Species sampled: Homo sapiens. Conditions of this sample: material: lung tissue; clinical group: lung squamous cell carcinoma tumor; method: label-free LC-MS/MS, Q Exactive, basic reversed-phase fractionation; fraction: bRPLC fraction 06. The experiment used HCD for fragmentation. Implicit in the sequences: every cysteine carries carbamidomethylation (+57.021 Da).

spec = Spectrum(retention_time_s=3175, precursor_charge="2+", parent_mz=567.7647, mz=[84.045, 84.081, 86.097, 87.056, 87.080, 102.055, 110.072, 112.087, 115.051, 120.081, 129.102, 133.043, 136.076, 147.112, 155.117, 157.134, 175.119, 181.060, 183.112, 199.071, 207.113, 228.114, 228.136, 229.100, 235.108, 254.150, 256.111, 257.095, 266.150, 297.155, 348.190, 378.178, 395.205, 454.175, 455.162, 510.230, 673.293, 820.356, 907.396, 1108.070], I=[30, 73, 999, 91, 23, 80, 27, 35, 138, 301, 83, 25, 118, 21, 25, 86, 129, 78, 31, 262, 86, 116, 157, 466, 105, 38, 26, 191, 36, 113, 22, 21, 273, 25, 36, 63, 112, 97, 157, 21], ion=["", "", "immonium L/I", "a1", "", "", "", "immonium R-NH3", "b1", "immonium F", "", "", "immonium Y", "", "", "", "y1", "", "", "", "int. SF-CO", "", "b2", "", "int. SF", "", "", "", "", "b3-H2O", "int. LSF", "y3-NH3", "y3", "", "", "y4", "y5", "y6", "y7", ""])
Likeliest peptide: [+43.0058]-ALSFYDGYR [99%]
PTMs: carbamylation on the N-terminus
Error: +0.6 ppm
Share of listed intensity explained: 63%
Organism: Homo sapiens
Precursor neutral mass: 1133.515 Da
Residues whose order the peaks leave open: G7-Y8